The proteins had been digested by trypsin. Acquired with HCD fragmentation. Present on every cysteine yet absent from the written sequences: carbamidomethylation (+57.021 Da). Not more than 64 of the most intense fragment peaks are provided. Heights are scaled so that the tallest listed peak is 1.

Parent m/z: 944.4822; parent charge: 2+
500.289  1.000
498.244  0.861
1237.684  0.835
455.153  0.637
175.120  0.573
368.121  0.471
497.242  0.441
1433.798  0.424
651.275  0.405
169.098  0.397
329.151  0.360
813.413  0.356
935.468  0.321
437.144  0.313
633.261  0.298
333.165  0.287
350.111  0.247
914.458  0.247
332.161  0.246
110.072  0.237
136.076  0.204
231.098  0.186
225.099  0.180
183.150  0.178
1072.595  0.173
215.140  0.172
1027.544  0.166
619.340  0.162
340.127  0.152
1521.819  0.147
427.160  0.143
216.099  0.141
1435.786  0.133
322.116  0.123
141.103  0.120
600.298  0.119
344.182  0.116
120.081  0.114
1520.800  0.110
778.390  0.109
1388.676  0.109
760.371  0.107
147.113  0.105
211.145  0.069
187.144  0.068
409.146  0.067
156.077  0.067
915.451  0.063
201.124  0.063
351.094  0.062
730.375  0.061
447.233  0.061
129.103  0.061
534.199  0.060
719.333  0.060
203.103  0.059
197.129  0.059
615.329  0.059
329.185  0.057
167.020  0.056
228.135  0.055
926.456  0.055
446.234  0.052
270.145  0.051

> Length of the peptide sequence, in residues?
17 residues in total.

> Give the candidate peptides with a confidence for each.
DN(+0.98)HSPVPIITPTDPIDR (near certain)

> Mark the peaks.
110.072 -> H immonium, 175.120 -> y(1), 183.150 -> internal PI-CO, 187.144 -> internal IT-CO, 197.129 -> internal PV, 211.145 -> internal PI, 215.140 -> internal IT, 225.099 -> internal HS, 340.127 -> a(3), 350.111 -> b(3)-H2O, 351.094 -> b(3)-NH3, 368.121 -> b(3), 427.160 -> a(4), 437.144 -> b(4)-H2O, 455.153 -> b(4), 500.289 -> y(4), 534.199 -> b(5)-H2O, 619.340 -> y(11)++, 633.261 -> b(6)-H2O, 651.275 -> b(6), 813.413 -> y(7), 914.458 -> y(8), 935.468 -> prec-H2O++, 1027.544 -> y(9), 1237.684 -> y(11), 1388.676 -> b(13), 1433.798 -> y(13)

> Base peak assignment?
The ion at m/z 500.289 is y(4), corresponding to the last 4 residues (PIDR), charge 1+.

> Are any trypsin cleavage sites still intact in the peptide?
None.

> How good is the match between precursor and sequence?
By calculation the m/z is 944.4760, which means an error of +6.6 ppm.